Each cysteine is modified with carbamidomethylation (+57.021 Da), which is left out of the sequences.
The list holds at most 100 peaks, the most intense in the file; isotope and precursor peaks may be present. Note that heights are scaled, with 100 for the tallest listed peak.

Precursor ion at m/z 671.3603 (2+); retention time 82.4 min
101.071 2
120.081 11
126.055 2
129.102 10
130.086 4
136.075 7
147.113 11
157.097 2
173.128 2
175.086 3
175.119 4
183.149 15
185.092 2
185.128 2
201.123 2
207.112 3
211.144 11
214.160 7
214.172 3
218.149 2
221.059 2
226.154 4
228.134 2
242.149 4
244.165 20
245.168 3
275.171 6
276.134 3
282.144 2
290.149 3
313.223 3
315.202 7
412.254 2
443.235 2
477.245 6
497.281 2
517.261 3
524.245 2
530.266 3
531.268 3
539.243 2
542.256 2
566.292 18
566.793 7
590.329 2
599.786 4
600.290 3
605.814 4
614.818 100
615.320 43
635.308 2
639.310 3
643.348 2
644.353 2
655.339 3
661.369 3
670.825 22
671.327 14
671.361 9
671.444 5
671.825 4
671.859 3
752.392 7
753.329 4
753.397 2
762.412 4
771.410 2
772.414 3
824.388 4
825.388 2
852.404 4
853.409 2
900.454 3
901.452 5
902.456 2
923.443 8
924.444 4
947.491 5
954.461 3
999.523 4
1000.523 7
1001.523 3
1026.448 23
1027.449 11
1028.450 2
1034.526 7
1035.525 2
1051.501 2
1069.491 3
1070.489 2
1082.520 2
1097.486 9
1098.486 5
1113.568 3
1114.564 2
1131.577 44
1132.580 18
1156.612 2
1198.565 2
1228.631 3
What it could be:
- IPPSGQTAIW(ox)GAK (90%)
Modified residues: oxidation on W10
Elemental formula: C61H96N16O18
Theoretical neutral mass: 1340.7089 Da
Precursor mass error: -2.1 ppm
Matched intensity: 55%
Bond coverage: 11 of 12
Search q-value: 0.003
Measured neutral mass: 1340.706 Da
Residues whose order the peaks leave open: G5-Q6
Peak identities:
y12 2+: 614.818
y11: 1131.577
y12 2+ isotope: 615.320
y11 isotope: 1132.580
y11 2+: 566.292
a2: 183.149
b2: 211.144
y1: 147.113
y1-H2O: 129.102
precursor 2+: 671.361
b8: 752.392
y10: 1034.526
y11 2+ isotope: 566.793
y4: 477.245
y3: 275.171
y9: 947.491
y1-NH3: 130.086
y12-H2O 2+: 605.814
y7: 762.412
y11-H2O: 1113.568
precursor 2+ isotope: 671.859
y6: 661.369
y12: 1228.631
y2: 218.149
internal AI: 185.128
y5: 590.329
y10 isotope: 1035.525
b8 isotope: 753.397
internal PSGQTA: 542.256
internal PS: 185.092
internal PPS: 282.144
internal PS-CO: 157.097
y11-H2O isotope: 1114.564
y2-NH3: 201.123
imm(Q): 101.071

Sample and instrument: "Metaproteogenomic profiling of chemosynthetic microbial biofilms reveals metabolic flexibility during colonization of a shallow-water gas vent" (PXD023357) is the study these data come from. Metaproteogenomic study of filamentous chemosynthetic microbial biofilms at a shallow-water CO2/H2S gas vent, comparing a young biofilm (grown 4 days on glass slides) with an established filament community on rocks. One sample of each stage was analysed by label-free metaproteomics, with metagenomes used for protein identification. Proteins were subjected to digestion with trypsin.